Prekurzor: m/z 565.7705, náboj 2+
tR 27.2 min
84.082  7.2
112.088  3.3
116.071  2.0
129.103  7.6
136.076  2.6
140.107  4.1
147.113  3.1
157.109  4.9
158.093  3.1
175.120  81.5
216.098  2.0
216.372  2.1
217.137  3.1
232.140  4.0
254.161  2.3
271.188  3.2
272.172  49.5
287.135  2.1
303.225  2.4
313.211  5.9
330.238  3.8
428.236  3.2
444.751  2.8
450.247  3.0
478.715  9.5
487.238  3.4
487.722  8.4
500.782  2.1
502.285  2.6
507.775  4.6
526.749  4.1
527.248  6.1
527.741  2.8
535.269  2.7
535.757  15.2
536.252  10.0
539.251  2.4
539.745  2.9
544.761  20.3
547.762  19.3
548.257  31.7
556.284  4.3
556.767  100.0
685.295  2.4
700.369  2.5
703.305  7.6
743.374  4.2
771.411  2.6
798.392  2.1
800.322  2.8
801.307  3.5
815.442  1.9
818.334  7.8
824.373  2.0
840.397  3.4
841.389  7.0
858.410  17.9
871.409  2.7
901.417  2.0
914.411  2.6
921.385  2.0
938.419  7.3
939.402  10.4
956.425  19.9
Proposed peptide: RRDSYYDR, 0.98
PTMs: none; Intensity explained: 51%; Bonds covered: 5 of 7
Assigned peaks:
84.082  7.2 <?>
112.088  3.3 <R-NH3 immonium>
116.071  2.0 <?>
129.103  7.6 <?>
136.076  2.6 <Y immonium>
140.107  4.1 <?>
147.113  3.1 <?>
157.109  4.9 <y1-H2O>
158.093  3.1 <y1-NH3>
175.120  81.5 <y1>
216.098  2.0 <?>
216.372  2.1 <?>
217.137  3.1 <?>
232.140  4.0 <?>
254.161  2.3 <?>
271.188  3.2 <?>
272.172  49.5 <?>
287.135  2.1 <?>
303.225  2.4 <?>
313.211  5.9 <b2>
330.238  3.8 <?>
428.236  3.2 <b3>
444.751  2.8 <?>
450.247  3.0 <?>
478.715  9.5 <b7(2+)>
487.238  3.4 <?>
487.722  8.4 <y7(2+)>
500.782  2.1 <?>
502.285  2.6 <?>
507.775  4.6 <?>
526.749  4.1 <?>
527.248  6.1 <?>
527.741  2.8 <?>
535.269  2.7 <?>
535.757  15.2 <?>
536.252  10.0 <?>
539.251  2.4 <?>
539.745  2.9 <?>
544.761  20.3 <?>
547.762  19.3 <?>
548.257  31.7 <?>
556.284  4.3 <?>
556.767  100.0 <parent-H2O(2+)>
685.295  2.4 <y5-H2O>
700.369  2.5 <?>
703.305  7.6 <y5>
743.374  4.2 <?>
771.411  2.6 <?>
798.392  2.1 <?>
800.322  2.8 <y6-H2O>
801.307  3.5 <y6-NH3>
815.442  1.9 <?>
818.334  7.8 <y6>
824.373  2.0 <b6-NH3>
840.397  3.4 <?>
841.389  7.0 <b6>
858.410  17.9 <?>
871.409  2.7 <?>
901.417  2.0 <?>
914.411  2.6 <?>
921.385  2.0 <?>
938.419  7.3 <b7-H2O>
939.402  10.4 <b7-NH3>
956.425  19.9 <b7>

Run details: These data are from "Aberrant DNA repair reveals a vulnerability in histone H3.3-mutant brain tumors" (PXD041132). The sample derives from Homo sapiens. Sample details: strain: U2OS; material: cells (histone gel bands from total extract). Digest: trypsin. Spectra from Q Exactive HF, fragmentation method HCD.